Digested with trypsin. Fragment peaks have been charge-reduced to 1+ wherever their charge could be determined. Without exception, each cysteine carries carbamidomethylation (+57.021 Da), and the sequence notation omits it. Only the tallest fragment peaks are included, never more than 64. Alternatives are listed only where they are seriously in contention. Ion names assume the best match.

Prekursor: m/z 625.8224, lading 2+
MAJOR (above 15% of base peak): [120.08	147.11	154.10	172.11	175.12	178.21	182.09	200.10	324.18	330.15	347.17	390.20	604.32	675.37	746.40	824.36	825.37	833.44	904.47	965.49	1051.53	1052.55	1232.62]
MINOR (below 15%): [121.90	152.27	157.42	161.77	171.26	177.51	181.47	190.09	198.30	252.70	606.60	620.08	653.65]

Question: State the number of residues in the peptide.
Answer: 12 residues long.

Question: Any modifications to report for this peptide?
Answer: Nope.

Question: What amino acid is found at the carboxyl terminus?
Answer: Residue: lysine (K).

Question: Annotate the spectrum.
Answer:
147.11 y1
390.20 y3
604.32 y5
675.37 y6
746.40 y7
833.44 y8
904.47 y9
1051.53 y10
200.10 b2
347.17 b3
182.09 b2-H2O
330.15 b3-NH3
172.11 a2
120.08 F immonium

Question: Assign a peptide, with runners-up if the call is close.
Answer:
#1 QAFASAATINEK: almost certain